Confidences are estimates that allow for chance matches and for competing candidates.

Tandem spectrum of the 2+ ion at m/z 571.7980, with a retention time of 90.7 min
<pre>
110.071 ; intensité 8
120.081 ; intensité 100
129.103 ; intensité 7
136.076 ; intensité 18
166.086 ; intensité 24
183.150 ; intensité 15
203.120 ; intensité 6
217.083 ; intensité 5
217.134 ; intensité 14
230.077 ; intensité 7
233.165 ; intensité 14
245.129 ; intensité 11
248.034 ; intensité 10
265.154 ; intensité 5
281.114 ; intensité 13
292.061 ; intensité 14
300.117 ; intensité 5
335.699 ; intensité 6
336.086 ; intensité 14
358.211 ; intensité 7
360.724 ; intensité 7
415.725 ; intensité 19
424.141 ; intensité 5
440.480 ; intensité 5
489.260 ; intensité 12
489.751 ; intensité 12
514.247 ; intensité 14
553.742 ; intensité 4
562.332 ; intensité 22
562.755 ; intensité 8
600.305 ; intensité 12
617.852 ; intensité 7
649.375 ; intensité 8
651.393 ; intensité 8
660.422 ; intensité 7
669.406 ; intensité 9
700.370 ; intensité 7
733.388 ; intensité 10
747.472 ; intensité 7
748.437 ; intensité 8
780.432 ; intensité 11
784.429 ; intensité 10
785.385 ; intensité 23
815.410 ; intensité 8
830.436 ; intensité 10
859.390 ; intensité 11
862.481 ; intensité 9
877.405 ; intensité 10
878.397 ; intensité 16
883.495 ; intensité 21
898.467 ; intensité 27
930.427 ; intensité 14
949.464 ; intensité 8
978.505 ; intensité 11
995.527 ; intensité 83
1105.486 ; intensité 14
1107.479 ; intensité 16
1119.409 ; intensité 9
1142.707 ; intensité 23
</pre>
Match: FPIKYVNDF (confidence 99%)
Molecular formula: C57H79N11O14
Calculated mass: 1141.5808 Da
Explained intensity: 47%
Bonds covered: 7 of 8
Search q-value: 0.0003
Observed mass: 1141.581 Da
Peak annotations:
120.081,Imm-F
136.076,Imm-Y
166.086,y1
217.134,a2
230.077,int. ND
245.129,b2
281.114,y2
358.211,b3
489.260,b8^2+
489.751,y8-NH3^2+
649.375,b5
748.437,b6
785.385,y6
862.481,b7
898.467,y7
978.505,y8-NH3
995.527,y8

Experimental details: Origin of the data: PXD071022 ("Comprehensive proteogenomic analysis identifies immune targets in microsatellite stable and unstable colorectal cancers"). Derived from Homo sapiens. Sample details: material: primary tumor tissue (rectum); clinical group: rectum adenocarcinoma; extract: HLA class I peptides (W6/32 immunoprecipitation). These are peptides measured without any protease digest. The instrument used was Orbitrap Ascend.